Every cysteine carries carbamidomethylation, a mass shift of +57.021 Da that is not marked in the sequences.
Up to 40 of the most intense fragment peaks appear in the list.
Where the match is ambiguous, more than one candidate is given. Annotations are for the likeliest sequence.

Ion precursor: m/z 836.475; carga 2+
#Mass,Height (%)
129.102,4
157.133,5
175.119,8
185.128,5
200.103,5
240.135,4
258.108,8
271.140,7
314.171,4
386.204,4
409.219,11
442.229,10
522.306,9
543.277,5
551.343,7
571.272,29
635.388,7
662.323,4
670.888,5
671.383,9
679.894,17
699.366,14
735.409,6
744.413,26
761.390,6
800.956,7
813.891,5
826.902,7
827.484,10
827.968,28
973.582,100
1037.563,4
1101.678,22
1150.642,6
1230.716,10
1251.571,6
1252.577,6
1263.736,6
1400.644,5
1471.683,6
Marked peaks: 973.582 is y8 | 571.272 is b5 | 827.968 is prec-NH3++ | 744.413 is y12++ | 1101.678 is y9 | 679.894 is y11++ | 699.366 is b6 | 409.219 is y3 | 1230.716 is y10 | 442.229 is b4 | 522.306 is y4 | 671.383 is y11-NH3++ | 258.108 is internal-EQ | 175.119 is y1 | 635.388 is y5 | 551.343 is y9++ | 800.956 is y13++ | 1150.642 is b10 | 1263.736 is b11 | 735.409 is y12-H2O++ | 185.128 is b2 | 670.888 is y11-H2O++ | 157.133 is a2 | 543.277 is a5 | 1037.563 is b9 | 386.204 is internal-QEK | 314.171 is b3
Likeliest peptide: ALEQEKPQLLIFSR (0.99)
Molecular formula: C76H126N20O22
Calculated monoisotopic mass: 1670.9356 Da
Share of listed intensity explained: 83%

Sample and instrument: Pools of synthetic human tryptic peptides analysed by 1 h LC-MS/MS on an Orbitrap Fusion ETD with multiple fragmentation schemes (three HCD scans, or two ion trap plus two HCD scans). Experimental condition: run type: standard. Spectra were acquired by HCD fragmentation. Material: synthetic peptides.